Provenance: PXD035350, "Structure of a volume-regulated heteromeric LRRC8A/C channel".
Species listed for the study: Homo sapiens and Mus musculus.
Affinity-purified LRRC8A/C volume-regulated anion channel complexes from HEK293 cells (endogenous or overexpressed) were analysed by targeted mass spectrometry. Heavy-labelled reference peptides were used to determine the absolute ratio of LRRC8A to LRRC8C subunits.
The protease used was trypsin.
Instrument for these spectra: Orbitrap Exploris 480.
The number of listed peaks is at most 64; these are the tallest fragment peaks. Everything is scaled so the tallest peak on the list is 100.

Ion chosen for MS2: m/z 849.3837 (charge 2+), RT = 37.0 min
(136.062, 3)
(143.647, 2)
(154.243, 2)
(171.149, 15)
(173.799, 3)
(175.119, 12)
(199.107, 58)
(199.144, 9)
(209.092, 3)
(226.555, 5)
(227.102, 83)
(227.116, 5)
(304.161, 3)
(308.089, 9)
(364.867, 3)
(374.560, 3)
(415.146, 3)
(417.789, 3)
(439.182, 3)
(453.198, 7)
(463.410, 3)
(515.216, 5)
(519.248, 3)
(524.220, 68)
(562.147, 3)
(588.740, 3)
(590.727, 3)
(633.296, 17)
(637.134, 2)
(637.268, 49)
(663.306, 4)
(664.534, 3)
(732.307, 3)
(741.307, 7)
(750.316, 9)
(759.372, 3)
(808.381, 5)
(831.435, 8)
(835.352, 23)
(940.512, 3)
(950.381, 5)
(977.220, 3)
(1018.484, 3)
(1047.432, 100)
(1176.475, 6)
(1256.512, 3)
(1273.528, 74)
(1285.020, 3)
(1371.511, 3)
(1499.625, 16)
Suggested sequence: VVPEPEPDSDSNQER
Confidence: almost certain, 99%
Calculated mass: 1696.7540 Da
Explained intensity: 86%
Cleavage: one end was not made by the enzyme
Residues whose order the peaks leave open: P3-E4, S9-D10, S11-Q13
Annotated peaks:
- 171.149: a2
- 175.119: y1
- 199.107: internal-PE-CO
- 199.144: b2
- 209.092: internal-PE-H2O
- 227.102: internal-PE
- 304.161: y2
- 415.146: internal-PDSD
- 439.182: internal-PEPD
- 453.198: internal-PEPE
- 515.216: y9-H2O^2+
- 524.220: y9^2+
- 588.740: y10^2+
- 633.296: y5
- 637.268: y11^2+
- 741.307: y13-H2O^2+
- 750.316: y13^2+
- 835.352: y7
- 950.381: y8
- 1047.432: y9
- 1176.475: y10
- 1256.512: y11-NH3
- 1273.528: y11
- 1499.625: y13